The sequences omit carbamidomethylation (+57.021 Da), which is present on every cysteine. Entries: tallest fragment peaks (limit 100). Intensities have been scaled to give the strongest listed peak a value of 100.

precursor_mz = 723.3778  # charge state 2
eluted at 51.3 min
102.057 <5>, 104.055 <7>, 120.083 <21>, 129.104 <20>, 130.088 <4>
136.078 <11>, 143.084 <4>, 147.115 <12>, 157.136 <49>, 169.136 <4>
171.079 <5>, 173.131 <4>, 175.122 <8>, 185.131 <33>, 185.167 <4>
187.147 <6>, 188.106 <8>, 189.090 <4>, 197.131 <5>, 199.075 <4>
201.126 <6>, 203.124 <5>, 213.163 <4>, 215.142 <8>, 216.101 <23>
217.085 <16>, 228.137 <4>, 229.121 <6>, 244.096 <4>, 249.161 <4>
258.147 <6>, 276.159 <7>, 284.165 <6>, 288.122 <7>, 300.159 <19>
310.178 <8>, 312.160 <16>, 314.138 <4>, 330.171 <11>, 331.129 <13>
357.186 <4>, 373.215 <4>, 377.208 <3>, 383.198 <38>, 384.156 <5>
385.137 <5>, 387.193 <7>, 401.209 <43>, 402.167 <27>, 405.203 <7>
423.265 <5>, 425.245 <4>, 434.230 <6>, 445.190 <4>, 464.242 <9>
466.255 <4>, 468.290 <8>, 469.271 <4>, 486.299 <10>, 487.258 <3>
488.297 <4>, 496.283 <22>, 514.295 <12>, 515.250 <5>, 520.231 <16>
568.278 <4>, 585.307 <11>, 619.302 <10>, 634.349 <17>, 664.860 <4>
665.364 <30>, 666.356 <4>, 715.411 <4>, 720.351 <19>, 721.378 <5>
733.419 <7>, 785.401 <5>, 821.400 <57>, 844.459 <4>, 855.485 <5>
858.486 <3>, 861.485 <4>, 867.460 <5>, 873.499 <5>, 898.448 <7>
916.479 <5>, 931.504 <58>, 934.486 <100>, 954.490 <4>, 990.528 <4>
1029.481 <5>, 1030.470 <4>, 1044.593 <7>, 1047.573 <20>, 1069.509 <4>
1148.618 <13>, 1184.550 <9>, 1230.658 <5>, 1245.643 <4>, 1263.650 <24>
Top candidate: NTDALPLGMVTADK
Posterior probability: 0.99
Share of listed intensity explained: 20%
Backbone bonds with an ion: 7 of 13
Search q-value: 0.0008
Precursor neutral mass: 1444.741 Da
Residues the ladder does not order: P6-V10, T11-D13
Peaks accounted for:
104.06  imm(M)
129.10  y1-H2O
130.09  y1-NH3
147.12  y1
188.11  a2
199.08  b2-NH3
216.10  b2
331.13  b3
384.16  b4-H2O
385.14  b4-NH3
402.17  b4
434.23  y4
466.26  y9++
487.26  a5
515.25  b5
666.36  y13++
931.50  y9
1044.59  y10
1230.66  y12
Probable co-eluting peptide: KNDNIPSEMFEQVGISTEK/3 at m/z 722.70, with y2 276.16, y3 377.21, y4 464.24, b5 585.31, y6 634.35, y7 733.42, y8 861.49, y9 990.53, b9 1029.48

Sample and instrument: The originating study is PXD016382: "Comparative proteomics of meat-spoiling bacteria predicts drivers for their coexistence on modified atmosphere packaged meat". The protease here was trypsin. The instrument in this experiment was Q Exactive HF-X; ions were fragmented by HCD.